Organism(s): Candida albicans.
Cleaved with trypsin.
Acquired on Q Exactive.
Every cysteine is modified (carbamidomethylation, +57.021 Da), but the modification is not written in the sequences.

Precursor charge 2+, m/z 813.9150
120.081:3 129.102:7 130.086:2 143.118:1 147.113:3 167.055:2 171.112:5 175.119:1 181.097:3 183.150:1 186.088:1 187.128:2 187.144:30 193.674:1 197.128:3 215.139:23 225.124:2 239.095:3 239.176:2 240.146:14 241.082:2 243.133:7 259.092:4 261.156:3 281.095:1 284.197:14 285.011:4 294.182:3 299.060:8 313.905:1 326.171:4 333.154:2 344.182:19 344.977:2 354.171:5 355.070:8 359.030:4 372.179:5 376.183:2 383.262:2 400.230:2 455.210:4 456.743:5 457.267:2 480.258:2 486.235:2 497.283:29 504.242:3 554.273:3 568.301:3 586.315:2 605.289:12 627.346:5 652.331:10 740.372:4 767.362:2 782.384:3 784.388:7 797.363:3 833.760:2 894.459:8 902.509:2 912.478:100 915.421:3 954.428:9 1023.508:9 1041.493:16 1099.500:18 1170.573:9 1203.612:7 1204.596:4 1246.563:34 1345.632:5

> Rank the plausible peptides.
TIELEEPPLTQDNK
P(correct): 99%

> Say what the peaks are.
y1-H2O 129.102; y1-NH3 130.086; y1 147.113; a2 187.144; b2-H2O 197.128; b2 215.139; IE-H2O internal 225.124; EE-H2O internal 241.082; IE internal 243.133; EE internal 259.092; y2 261.156; b3-H2O 326.171; b3 344.182; ELE internal 372.179; y3 376.183; y8^2 456.743; b4 457.267; y4-H2O 486.235; y4 504.242; b5-H2O 568.301; y5 605.289; PPLTQD internal 652.331; y8 912.478; y9-H2O 1023.508; y10 1170.573

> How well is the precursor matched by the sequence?
Error in ppm: +0.4 (calculated m/z 813.9147).

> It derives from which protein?
Mitochondrial thiamine pyrophosphate carrier 1 (YMC1, Q59WC2), residues 2 to 15.